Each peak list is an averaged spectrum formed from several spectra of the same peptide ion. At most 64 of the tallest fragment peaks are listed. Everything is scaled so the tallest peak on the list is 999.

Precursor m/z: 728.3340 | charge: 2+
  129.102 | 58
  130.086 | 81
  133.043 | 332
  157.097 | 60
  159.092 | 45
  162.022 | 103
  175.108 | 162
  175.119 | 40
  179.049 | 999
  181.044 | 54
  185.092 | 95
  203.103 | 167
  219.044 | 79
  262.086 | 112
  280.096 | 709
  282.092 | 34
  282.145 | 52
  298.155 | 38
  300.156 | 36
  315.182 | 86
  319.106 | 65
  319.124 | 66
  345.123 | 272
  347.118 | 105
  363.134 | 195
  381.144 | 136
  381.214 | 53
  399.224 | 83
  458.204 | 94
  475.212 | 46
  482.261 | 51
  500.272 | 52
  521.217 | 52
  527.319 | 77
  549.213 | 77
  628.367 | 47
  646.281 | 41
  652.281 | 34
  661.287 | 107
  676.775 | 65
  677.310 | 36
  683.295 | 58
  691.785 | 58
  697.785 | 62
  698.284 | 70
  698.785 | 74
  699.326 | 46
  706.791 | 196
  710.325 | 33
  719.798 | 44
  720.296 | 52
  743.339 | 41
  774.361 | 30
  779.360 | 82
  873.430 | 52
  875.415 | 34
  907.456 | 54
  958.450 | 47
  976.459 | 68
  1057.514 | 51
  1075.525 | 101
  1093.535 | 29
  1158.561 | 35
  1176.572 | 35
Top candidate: TTC(+57.02)WKPTTVTTC(+57.02) (0.99)
Monoisotopic mass: 1454.6534 Da | Cleavages seen: 10 of 11 | Residues whose order the peaks leave open: none
Peaks accounted for:
179.049 y1
280.096 y2
133.043 C(cam) immonium
345.123 b3-H2O
363.134 b3
203.103 b2
175.108 a2
381.144 y3
262.086 y2-H2O
347.118 internal C(+57.02)W
1075.525 b9
185.092 b2-H2O
315.182 internal WK
399.224 internal PTTV
779.360 y7
549.213 b4
976.459 b8
319.124 internal C(+57.02)W-CO
907.456 y8
282.145 internal PTT-H2O
500.272 internal PTTVT
521.217 a4
1057.514 b9-H2O
958.450 b8-H2O
475.212 internal C(+57.02)WK
159.092 W immonium
300.156 internal PTT
677.310 b5
1176.572 b10
1158.561 b10-H2O
875.415 b7
774.361 b6
1093.535 y9

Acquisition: The analysed material came from Homo sapiens. Peptides were fragmented with HCD.